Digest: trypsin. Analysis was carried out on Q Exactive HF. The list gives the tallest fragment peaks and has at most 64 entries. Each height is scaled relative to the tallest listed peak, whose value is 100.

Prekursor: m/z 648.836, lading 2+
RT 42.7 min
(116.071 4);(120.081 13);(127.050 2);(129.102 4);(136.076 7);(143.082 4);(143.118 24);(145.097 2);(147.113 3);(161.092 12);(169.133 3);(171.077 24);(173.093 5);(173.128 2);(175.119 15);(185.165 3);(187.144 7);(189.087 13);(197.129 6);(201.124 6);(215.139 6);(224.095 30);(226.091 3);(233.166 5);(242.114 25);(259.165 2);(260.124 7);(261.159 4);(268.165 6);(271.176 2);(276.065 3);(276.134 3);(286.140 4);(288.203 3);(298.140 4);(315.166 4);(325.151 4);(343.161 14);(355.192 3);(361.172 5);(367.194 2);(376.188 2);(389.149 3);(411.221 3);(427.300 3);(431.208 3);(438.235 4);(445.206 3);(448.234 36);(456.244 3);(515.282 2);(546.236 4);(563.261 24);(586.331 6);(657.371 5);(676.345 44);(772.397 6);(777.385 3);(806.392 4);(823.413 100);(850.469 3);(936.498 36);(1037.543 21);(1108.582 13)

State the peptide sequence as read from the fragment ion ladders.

Precursor at m/z 648.836 and 2+, hence neutral mass 1295.657 Da.

Here is the y series, read from the C-terminus and starting from water plus a proton (19.018):
y1 175.119: +156.101 = R
y2 288.203: +113.084 = L/I
y3 448.234: +160.031 = C(+57.02)
y4 563.261: +115.027 = D
y5 676.345: +113.084 = L/I
y6 823.413: +147.068 = F
y7 936.498: +113.085 = L/I
y8 1037.543: +101.045 = T
y9 1108.582: +71.039 = A
Delta (MH+ - last y): 188.08 = a gap (could be S + T, in either order)

From a start of one proton (1.007), the b ions read from the N-terminal end:
b2 189.087: +188.080 = a gap (could be G + M, or S + T, in either order)
b3 260.124: +71.037 = A
b4 361.172: +101.048 = T

From these steps alone: [gap 188.080]ATLFLDC[Carbamidomethyl]LR. Any L could be I.

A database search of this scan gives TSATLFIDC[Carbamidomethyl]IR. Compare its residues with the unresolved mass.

The gap of 188.080 is TS, calculated 188.080.
Peptide mass: 1295.654 Da (calculated).

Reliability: confident
Peak identities:
175.119  y1
288.203  y2
448.234  y3
563.261  y4
676.345  y5
823.413  y6
936.498  y7
1037.543  y8
1108.582  y9
189.087  b2
260.124  b3
361.172  b4
271.176  y2-NH3
431.208  y3-NH3
546.236  y4-NH3
806.392  y6-NH3
171.077  b2-H2O
242.114  b3-H2O
343.161  b4-H2O
456.244  b5-H2O
161.092  a2
145.097  int. AT-CO
173.093  int. AT
187.144  int. TL-CO
197.129  int. TL-H2O
215.139  int. TL
233.166  int. LF-CO
261.159  int. LF
276.065  int. DC[Carbamidomethyl]
376.188  int. FID
389.149  int. IDC[Carbamidomethyl]
120.081  immonium F